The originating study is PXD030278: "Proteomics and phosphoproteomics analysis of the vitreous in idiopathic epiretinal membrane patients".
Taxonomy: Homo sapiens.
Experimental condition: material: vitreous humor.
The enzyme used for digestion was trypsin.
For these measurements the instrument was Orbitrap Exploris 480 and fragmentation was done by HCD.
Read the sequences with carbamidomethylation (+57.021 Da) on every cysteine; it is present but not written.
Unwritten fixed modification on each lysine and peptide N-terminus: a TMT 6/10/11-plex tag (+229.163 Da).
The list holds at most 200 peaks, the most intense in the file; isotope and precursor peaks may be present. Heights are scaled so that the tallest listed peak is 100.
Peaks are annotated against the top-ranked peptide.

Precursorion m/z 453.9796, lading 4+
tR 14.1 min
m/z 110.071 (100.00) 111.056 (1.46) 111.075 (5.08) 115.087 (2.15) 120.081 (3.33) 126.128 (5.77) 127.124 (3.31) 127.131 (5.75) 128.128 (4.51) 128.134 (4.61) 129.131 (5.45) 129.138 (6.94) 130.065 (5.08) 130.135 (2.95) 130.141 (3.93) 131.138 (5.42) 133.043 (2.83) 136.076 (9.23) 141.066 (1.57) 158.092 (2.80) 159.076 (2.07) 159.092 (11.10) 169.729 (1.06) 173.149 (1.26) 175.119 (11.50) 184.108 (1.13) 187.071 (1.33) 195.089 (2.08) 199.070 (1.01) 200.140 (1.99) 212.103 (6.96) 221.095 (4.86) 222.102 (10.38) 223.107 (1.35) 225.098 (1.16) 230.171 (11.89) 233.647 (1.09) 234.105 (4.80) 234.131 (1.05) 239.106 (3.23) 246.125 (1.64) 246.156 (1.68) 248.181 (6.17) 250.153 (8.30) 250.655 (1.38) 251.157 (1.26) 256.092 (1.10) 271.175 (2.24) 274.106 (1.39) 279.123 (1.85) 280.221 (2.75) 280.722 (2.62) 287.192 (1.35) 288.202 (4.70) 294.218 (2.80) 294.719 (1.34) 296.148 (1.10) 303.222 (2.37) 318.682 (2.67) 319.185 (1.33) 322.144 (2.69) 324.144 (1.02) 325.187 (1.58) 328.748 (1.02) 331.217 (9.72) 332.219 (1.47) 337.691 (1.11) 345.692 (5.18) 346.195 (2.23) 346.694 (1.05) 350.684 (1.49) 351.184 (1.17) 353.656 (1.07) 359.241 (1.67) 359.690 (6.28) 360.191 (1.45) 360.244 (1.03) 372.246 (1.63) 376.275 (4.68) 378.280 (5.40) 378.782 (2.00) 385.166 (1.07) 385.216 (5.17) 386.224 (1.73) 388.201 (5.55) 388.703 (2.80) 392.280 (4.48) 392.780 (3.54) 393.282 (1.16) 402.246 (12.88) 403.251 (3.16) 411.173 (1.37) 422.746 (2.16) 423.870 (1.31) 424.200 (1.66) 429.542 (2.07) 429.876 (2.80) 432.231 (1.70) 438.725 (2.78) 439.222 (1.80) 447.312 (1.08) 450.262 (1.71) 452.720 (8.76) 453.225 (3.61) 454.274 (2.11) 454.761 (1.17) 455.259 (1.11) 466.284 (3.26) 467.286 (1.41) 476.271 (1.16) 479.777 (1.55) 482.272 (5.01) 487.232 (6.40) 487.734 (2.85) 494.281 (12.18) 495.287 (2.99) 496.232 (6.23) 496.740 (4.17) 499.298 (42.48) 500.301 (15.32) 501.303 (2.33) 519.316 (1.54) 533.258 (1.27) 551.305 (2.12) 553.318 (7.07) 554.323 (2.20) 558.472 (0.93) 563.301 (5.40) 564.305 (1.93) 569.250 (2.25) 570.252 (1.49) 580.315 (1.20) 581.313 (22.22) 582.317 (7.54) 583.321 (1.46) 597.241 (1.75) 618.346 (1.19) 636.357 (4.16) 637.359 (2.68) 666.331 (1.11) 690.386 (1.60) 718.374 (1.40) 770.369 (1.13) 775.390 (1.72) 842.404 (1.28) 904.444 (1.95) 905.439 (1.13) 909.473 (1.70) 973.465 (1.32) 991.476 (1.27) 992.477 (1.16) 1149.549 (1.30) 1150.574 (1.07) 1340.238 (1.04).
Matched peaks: [(175.12, "y1 +R"), (288.20, "y2 +L"), (402.25, "y3 +N"), (499.30, "y4 +P"), (250.15, "y4++"), (636.36, "y5 +H"), (318.68, "y5++"), (909.47, "y7 +SW"), (331.22, "b1 +T"), (494.28, "b2 +Y"), (581.31, "b3 +S"), (718.37, "b4 +H"), (359.69, "b4++"), (775.39, "b5 +G"), (388.20, "b5++"), (904.44, "b6 +E"), (991.48, "b7 +S"), (496.23, "b7++"), (158.09, "y1-NH3"), (271.18, "y2-NH3"), (385.22, "y3-NH3"), (482.27, "y4-NH3"), (476.27, "b2-H2O"), (563.30, "b3-H2O"), (350.68, "b4-H2O++"), (973.47, "b7-H2O"), (487.23, "b7-H2O++"), (303.22, "a1"), (466.28, "a2"), (553.32, "a3"), (159.08, "int. GE-CO"), (184.11, "int. PN-CO"), (187.07, "int. GE"), (195.09, "int. HG"), (212.10, "int. PN"), (225.10, "int. SH"), (296.15, "int. WH-CO"), (324.14, "int. WH"), (325.19, "int. PNL"), (110.07, "immonium H"), (136.08, "immonium Y"), (159.09, "immonium W"), (230.17, "cleaved tag"), (126.13, "reporter ion"), (127.12, "reporter ion"), (127.13, "reporter ion"), (128.13, "reporter ion"), (128.13, "reporter ion"), (129.13, "reporter ion"), (129.14, "reporter ion"), (130.14, "reporter ion"), (130.14, "reporter ion"), (131.14, "reporter ion"), (111.08, "immonium H isotope"), (250.66, "y4++ isotope"), (319.19, "y5++ isotope"), (332.22, "b1 isotope"), (351.18, "b4-H2O++ isotope"), (360.19, "b4++ isotope"), (388.70, "b5++ isotope"), (403.25, "y3 isotope"), (467.29, "a2 isotope"), (487.73, "b7-H2O++ isotope"), (495.29, "b2 isotope"), (500.30, "y4 isotope"), (501.30, "y4 2nd isotope"), (554.32, "a3 isotope"), (564.31, "b3-H2O isotope"), (582.32, "b3 isotope"), (583.32, "b3 2nd isotope"), (637.36, "y5 isotope"), (992.48, "b7 isotope")]
Matches: {"TYSHGESWHPNLR": "99%"}
Modifications: only the fixed ones | Theoretical neutral mass: 1811.8906 Da | Precursor error: -0.7 ppm | Backbone bonds with an ion: 12 of 12 | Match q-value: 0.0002 | Source protein: Chordin-like protein 1 (CHRDL1, Q9BU40) | Residues: 266-278 | Observed mass: 1811.889 Da | Order taken from the database: none